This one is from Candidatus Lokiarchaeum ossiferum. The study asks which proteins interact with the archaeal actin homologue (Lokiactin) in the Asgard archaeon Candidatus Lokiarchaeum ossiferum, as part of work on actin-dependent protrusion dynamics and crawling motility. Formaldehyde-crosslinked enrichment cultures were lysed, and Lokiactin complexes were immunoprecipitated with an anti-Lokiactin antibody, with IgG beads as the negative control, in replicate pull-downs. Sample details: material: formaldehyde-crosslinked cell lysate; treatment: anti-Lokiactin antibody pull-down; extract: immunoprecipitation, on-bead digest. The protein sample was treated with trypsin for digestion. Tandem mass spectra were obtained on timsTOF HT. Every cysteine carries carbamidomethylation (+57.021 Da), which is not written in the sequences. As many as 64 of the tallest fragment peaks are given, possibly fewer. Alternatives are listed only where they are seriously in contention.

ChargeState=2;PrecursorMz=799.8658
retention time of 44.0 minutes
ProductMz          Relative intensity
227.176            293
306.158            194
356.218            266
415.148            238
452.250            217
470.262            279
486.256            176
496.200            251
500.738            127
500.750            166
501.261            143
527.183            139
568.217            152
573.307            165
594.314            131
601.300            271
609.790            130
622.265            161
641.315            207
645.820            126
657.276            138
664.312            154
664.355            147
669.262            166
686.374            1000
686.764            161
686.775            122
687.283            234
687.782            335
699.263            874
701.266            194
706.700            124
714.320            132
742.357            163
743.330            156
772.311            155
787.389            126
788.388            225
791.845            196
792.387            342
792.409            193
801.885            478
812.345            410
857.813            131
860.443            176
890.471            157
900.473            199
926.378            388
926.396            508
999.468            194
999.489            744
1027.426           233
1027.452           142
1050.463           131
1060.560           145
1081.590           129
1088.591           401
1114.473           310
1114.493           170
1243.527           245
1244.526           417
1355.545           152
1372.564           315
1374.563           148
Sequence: LIEESTNLMM(+15.99)DMR - fairly high or LIEESTNLMMDM(+15.99)R - very low or LIEESTNLM(+15.99)MDMR - very low
These differ only in where the modification sits.
PTMs: oxidation on M10
Calculated mass: 1597.7150 Da
Matched intensity: 30%
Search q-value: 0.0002
Source protein: Dihydromethanophenazine:CoB--CoM heterodisulfide reductase subunit D (NEF87_004857, A0ABY6HYH4)
Organism: Candidatus Lokiarchaeum
Stretches of unproven order: M10-D11, M12-R13
Marked peaks (first sequence): 227.176 (b2); 306.158 (y2); 356.218 (b3); 568.217 (y4); 622.265 (y10++); 686.775 (y11++); 699.263 (y5); 743.330 (y12++); 787.389 (b7); 812.345 (y6); 900.473 (b8); 926.396 (y7); 1027.426 (y8); 1114.473 (y9); 1243.527 (y10); 1355.545 (y11-NH3); 1372.564 (y11)